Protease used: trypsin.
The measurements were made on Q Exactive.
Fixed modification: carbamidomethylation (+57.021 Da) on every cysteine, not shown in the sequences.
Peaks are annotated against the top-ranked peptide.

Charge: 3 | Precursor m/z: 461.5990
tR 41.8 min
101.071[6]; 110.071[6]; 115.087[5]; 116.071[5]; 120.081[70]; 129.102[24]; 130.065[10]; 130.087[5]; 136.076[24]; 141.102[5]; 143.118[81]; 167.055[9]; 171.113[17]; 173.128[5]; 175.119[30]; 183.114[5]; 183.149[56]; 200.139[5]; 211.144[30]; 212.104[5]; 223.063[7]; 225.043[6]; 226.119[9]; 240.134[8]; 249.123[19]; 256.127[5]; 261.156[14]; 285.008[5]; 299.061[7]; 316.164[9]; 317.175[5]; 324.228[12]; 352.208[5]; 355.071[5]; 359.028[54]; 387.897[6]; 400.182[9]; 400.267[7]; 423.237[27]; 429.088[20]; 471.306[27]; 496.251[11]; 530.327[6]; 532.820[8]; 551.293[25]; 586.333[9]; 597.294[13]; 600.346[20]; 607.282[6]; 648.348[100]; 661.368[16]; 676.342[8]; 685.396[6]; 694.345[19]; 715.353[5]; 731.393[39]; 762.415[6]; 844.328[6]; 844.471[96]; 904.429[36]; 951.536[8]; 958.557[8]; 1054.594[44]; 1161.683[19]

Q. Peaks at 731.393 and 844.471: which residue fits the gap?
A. Gap: 113.078 | Match: leucine or isoleucine (L/I) | Residue mass: 113.084

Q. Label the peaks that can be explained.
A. 175.119 is y(1) +R; 400.267 is y(3) +PK; 471.306 is y(4) +A; 600.346 is y(5) +E; 731.393 is y(6) +M; 844.471 is y(7) +L; 171.113 is b(2) +GI; 240.134 is b(3)-H2O; 143.118 is a(2); 256.127 is internal SAP; 324.228 is internal PIL

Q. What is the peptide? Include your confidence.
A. GISAPILMEAPKR - confident